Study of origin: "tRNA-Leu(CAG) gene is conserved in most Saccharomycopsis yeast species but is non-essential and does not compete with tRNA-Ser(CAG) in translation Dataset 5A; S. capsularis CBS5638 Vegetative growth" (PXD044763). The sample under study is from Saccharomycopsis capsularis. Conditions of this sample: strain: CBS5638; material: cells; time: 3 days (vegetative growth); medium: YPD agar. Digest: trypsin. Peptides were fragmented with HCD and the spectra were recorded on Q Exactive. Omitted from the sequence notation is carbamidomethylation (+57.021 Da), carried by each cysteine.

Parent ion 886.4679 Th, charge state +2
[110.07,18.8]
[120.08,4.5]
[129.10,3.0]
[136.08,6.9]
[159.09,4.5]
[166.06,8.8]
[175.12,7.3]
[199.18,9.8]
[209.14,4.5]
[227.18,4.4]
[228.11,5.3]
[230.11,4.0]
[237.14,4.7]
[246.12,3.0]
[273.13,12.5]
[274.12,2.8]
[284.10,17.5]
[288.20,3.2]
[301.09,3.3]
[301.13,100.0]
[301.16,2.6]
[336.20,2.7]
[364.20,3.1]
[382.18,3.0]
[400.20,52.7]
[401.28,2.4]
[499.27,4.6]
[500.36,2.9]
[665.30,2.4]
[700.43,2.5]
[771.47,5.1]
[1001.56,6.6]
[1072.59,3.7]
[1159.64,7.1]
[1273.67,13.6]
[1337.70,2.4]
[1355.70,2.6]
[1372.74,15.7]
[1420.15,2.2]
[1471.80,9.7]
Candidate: YHVVNSATEAAEVLLR (confidence 99%)
Monoisotopic mass: 1770.9264 Da | Mass error: -2.9 ppm | Explained intensity: 82% | Bond coverage: 12 of 15 | Order taken from the database: Y1-H2, T8-E9, A11-E12
Ion assignments:
110.07: imm(H)
136.08: imm(Y)
175.12: y1
199.18: internal LL-CO
209.14: internal HV-CO
227.18: internal LL
237.14: internal HV
273.13: a2
288.20: y2
301.13: b2
336.20: internal HVV
382.18: b3-H2O
400.20: b3
401.28: y3
499.27: b4
500.36: y4
700.43: y6
771.47: y7
1001.56: y9
1072.59: y10
1159.64: y11
1273.67: y12
1355.70: y13-NH3
1372.74: y13
1471.80: y14